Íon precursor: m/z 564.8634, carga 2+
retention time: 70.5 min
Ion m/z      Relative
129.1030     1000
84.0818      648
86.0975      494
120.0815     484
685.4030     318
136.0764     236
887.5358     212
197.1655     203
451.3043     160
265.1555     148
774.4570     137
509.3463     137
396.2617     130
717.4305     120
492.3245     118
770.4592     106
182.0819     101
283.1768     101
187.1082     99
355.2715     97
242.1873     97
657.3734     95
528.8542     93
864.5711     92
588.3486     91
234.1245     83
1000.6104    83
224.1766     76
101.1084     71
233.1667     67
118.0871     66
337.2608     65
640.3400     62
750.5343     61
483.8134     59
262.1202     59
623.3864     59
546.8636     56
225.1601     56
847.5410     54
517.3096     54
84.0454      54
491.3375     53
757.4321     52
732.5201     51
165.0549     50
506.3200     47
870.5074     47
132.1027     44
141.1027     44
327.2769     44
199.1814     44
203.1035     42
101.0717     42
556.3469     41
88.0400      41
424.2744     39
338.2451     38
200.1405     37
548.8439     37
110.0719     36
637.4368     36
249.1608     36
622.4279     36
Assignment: KLLGPKINFV (confidence 99%)
Modifications: none
Elemental formula: C55H93N13O12
Share of listed intensity explained: 55%
Cleavages seen: 9 of 9
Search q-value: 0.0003
Organism: Homo sapiens
Order taken from the database: none
Ion assignments:
m/z 84.0818: immonium K-NH3
m/z 86.0975: immonium L/I
m/z 101.1084: a1
m/z 118.0871: y1
m/z 120.0815: immonium F
m/z 224.1766: b2-H2O
m/z 225.1601: b2-NH3
m/z 234.1245: internal NF-CO
m/z 242.1873: b2
m/z 262.1202: internal NF
m/z 265.1555: y2
m/z 283.1768: internal GPK
m/z 327.2769: a3
m/z 337.2608: b3-H2O
m/z 338.2451: b3-NH3
m/z 355.2715: b3
m/z 396.2617: internal LGPK
m/z 424.2744: b8-NH3^2
m/z 491.3375: b5-H2O
m/z 492.3245: b5-NH3
m/z 506.3200: b9^2
m/z 509.3463: b5
m/z 556.3469: prec-NH3^2
m/z 637.4368: b6
m/z 717.4305: y6
m/z 732.5201: b7-H2O
m/z 750.5343: b7
m/z 757.4321: y7-NH3
m/z 774.4570: y7
m/z 847.5410: b8-NH3
m/z 864.5711: b8
m/z 870.5074: y8-NH3
m/z 887.5358: y8
m/z 1000.6104: y9

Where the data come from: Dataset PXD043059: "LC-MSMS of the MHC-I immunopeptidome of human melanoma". The specimen is from Homo sapiens. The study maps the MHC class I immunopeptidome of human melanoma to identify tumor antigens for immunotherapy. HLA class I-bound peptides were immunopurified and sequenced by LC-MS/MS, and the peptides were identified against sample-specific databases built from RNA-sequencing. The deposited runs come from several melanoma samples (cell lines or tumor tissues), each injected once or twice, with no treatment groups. The sample: extract: MHC class I immunoprecipitated peptides. No protease step here; the peptides were measured undigested. Acquired on orbitrap.